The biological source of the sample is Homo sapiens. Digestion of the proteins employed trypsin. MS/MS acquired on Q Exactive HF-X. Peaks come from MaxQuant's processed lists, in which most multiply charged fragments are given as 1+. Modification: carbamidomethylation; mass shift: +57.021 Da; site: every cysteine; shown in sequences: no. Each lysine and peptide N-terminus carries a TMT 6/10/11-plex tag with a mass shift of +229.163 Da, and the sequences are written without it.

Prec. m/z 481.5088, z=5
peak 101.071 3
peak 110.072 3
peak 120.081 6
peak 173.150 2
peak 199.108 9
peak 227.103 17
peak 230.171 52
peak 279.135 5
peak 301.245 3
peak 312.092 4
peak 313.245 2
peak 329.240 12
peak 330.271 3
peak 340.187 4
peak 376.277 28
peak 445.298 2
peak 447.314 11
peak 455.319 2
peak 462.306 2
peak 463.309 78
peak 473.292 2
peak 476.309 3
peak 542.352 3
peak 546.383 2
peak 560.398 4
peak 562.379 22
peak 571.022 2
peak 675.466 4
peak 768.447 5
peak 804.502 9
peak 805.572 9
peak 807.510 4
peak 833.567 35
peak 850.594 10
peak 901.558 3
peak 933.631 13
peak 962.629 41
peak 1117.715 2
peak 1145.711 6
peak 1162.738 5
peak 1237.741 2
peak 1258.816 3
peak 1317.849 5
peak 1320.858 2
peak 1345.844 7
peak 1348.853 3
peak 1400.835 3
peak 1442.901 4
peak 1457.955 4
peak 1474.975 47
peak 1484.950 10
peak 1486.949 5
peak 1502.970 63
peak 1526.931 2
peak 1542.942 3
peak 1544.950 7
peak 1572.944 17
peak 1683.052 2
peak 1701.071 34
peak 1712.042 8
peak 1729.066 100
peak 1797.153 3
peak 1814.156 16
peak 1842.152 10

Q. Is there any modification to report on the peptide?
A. Modifications to report: none.

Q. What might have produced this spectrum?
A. {"VFKQPSKPEIVSK": "99%"}

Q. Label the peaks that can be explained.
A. 101.07 (imm Q), 120.08 (imm F), 199.11 (internal PE-CO), 227.10 (internal PE), 230.17 (intact tag), 301.25 (a1+), 329.24 (b1+), 340.19 (internal PEI), 376.28 (y1+), 445.30 (y2-H2O+), 455.32 (internal KP), 463.31 (y2+), 476.31 (b2+), 542.35 (internal PSK), 562.38 (y3+), 675.47 (y4+), 768.45 (internal PSKPE), 804.50 (y5+), 805.57 (a3+), 833.57 (b3+), 901.56 (y6+), 1117.72 (a6+), 1145.71 (b6+), 1258.82 (y7+), 1345.84 (y8+), 1442.90 (y9+), 1474.98 (a7+), 1484.95 (b7-H2O+), 1502.97 (b7+), 1701.07 (a9+), 1712.04 (b9-NH3+), 1729.07 (b9+), 1814.16 (a10+), 1842.15 (b10+)